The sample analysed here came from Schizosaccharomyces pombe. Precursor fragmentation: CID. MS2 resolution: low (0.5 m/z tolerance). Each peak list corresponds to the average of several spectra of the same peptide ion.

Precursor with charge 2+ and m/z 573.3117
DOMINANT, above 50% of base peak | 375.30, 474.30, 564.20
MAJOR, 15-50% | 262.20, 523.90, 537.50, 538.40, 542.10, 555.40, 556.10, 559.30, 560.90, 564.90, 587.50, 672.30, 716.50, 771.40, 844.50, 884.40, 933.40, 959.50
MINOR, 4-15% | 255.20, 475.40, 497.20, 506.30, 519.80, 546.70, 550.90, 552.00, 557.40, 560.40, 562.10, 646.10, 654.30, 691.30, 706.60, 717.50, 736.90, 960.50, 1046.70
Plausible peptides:
1) VSDQEIVISR (near certain, 99%)
Chemical formula: C48H84N14O18 | Calculated mass: 1144.6088 Da | Matched intensity: 64% | Protein's organism: Schizosaccharomyces pombe | Order taken from the database: S9-R10
Ion assignments:
262.20: y2
375.30: y3
474.30: y4
475.40: y4 iso1
523.90: y9^2
559.30: b5
560.40: b5 iso1
564.20: precursor-H2O^2
587.50: y5
654.30: b6-H2O
672.30: b6
716.50: y6
717.50: y6 iso1
771.40: b7
844.50: y7
884.40: b8
959.50: y8
960.50: y8 iso1
1046.70: y9